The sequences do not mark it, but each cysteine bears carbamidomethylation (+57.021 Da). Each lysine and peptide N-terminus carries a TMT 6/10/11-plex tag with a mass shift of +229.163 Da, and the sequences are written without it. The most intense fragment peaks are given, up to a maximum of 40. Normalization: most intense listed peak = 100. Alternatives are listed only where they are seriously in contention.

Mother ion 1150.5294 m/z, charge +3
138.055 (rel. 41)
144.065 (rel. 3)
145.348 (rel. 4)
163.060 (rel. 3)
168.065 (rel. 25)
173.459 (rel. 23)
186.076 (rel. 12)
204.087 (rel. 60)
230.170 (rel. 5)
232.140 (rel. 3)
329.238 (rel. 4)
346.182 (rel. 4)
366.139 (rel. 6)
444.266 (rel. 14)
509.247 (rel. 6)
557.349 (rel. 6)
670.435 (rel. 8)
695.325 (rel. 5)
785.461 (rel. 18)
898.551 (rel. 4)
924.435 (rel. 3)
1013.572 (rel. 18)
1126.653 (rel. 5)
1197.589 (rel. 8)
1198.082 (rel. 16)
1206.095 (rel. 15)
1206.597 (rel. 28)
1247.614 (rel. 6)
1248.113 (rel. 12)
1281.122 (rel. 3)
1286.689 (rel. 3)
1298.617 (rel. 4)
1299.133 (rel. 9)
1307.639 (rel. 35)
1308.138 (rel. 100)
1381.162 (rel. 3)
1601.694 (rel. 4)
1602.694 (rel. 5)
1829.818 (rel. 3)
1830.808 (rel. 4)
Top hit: VDLIDLDLCNSTQWYNGR carrying about 1038 Da of N-glycan of unsettled composition [fairly high, 90%]
Neutral mass: 3448.566 Da
Fragment assignments: y2 232.14 | y3 346.18 | y4 509.25 | y5 695.33 | y7 924.44 | b1 329.24 | b2 444.27 | b3 557.35 | b4 670.44 | b5 785.46 | b6 898.55 | b7 1013.57 | b8 1126.65 | b9 1286.69 | oxonium HexNAc fragment 138.06 | oxonium HexNAc fragment 144.07 | oxonium HexNAc-2H2O 168.07 | oxonium HexNAc-H2O 186.08 | oxonium HexNAc 204.09 | oxonium HexHexNAc 366.14 | Y0++ 1206.10 | Y1++ 1307.64 | tag ion 230.17 | Y0++ iso1 1206.60 | Y1++ iso1 1308.14

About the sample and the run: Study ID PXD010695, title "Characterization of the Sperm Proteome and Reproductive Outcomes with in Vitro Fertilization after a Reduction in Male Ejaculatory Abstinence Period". This sample is of Homo sapiens origin. Experimental condition: material: sperm from semen; clinical group: normal. enzyme=trypsin. Instrument and fragmentation method: Orbitrap Fusion, HCD.